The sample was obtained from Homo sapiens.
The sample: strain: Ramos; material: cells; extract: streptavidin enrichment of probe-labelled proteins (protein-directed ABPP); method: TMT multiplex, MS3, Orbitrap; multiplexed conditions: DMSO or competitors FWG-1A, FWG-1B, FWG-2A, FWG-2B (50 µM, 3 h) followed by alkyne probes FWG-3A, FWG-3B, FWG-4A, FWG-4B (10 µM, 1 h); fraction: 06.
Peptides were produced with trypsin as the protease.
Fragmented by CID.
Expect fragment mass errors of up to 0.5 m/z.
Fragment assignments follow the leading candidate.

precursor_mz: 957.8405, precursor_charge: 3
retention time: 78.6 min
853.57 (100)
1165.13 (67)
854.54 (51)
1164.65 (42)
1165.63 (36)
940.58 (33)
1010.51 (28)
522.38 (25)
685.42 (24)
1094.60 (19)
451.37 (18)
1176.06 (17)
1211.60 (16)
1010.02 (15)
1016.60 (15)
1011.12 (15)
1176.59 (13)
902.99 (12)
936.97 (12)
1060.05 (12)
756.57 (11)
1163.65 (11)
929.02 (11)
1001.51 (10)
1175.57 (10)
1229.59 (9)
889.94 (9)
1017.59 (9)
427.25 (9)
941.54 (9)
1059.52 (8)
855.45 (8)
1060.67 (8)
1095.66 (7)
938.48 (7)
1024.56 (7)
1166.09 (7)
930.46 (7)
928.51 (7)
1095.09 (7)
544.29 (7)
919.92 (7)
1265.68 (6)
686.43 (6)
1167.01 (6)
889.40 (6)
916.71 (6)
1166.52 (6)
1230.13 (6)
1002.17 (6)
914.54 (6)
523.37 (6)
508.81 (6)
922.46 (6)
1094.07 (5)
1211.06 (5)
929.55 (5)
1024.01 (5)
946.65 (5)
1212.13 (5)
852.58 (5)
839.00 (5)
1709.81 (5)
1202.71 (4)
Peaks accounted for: y5 at 853.57; y5 13C at 854.54; y18^2+ at 1164.65; b18^2+ at 1010.51; y2 at 522.38; y3 at 685.42; y1 at 451.37; b21^2+ at 1176.06; b22^2+ at 1211.60; y6 at 1016.60; y16^2+ at 1060.05; y4 at 756.57; y7 at 1163.65; y19^2+ at 1229.59; y13^2+ at 889.94; y6 13C at 1017.59; y5^2+ at 427.25; b9 at 938.48; b17^2+ at 928.51; b5 at 544.29; y3 13C at 686.43; y2 13C at 523.37; y6^2+ at 508.81; b20^2+ at 1094.07; y15^2+ at 1024.01
Likeliest peptide: TELAEPIAIRPTSETVM[+15.9949]YPAYAK[+304.2071]
Reliability: 0.99
Modified residues: oxidation on M17 and a TMTpro tag on K23; Cleavages seen: 13 of 22; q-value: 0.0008; Species: Homo sapiens; Measured neutral mass: 2870.500 Da; Stretches of unproven order: T1-A4, P6-I7, P11-V16